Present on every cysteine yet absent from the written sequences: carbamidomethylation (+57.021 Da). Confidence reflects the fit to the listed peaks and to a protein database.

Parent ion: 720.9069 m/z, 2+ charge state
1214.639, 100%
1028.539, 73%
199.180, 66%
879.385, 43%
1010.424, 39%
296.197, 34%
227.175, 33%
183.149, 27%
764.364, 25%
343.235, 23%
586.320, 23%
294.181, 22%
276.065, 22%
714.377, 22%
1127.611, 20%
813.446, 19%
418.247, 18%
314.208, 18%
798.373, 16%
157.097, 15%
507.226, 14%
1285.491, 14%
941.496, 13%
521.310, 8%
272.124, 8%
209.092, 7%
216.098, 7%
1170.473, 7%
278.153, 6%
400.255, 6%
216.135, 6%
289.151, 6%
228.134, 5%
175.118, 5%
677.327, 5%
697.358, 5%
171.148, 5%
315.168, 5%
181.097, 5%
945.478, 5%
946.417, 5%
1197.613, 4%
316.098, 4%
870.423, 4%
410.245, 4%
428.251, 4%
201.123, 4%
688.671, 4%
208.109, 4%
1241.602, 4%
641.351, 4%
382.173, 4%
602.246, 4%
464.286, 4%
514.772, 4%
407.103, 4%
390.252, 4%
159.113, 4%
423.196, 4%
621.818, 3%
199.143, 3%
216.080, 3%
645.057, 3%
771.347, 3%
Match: IISVSQVQGGEPVK
Confidence in the match: 98%
Modifications: none; Formula: C63H109N17O21; Theoretical neutral mass: 1439.7984 Da; Precursor error: +0.6 ppm; Bond coverage: 8 of 13; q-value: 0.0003; Neutral mass: 1439.799 Da
Matched peaks:
1214.639 → y12
1028.539 → y10
199.180 → a2
296.197 → b3-H2O
227.175 → b2
343.235 → y3
586.320 → y6
714.377 → y7
1127.611 → y11
813.446 → y8
314.208 → b3
941.496 → y9
216.098 → SQ internal
228.134 → QV internal
697.358 → y7-NH3
315.168 → VSQ internal
1197.613 → y12-NH3
201.123 → IS internal
514.772 → y10^2

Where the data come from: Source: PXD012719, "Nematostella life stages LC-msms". Species: Nematostella vectensis. Digestion of the proteins employed trypsin. The instrument was Q Exactive. Fragments with a clear isotope pattern were recalculated as singly charged ions.